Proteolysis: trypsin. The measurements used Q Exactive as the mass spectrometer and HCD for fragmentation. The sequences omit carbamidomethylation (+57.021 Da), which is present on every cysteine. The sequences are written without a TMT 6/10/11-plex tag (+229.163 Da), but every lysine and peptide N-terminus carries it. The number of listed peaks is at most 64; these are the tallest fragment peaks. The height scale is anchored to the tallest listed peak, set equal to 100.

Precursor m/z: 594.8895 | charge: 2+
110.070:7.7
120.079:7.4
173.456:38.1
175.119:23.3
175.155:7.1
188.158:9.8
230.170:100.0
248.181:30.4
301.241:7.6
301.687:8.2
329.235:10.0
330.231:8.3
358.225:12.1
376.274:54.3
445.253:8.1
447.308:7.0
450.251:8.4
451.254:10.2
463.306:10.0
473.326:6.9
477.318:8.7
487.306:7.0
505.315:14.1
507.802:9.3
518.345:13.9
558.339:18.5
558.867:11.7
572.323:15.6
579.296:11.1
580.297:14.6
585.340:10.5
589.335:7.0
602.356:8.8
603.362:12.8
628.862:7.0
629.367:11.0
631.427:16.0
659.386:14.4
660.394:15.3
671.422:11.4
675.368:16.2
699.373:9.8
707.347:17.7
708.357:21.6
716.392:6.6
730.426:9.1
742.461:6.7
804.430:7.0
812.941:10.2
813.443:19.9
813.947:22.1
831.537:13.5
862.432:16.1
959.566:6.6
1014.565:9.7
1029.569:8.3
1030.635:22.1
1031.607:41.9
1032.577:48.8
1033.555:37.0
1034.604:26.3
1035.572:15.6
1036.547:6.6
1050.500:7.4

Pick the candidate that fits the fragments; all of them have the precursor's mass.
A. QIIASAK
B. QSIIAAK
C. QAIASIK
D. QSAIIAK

Answer B: QSIIAAK.

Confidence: 0.99
Ions assigned:
- y1, 376.274
- y2, 447.308
- y3, 518.345
- y4, 631.427
- y6, 831.537
- b1, 358.225
- b2, 445.253
- b3, 558.339
- b4, 671.422
- b5, 742.461
- a1, 330.231
- cleaved tag, 230.170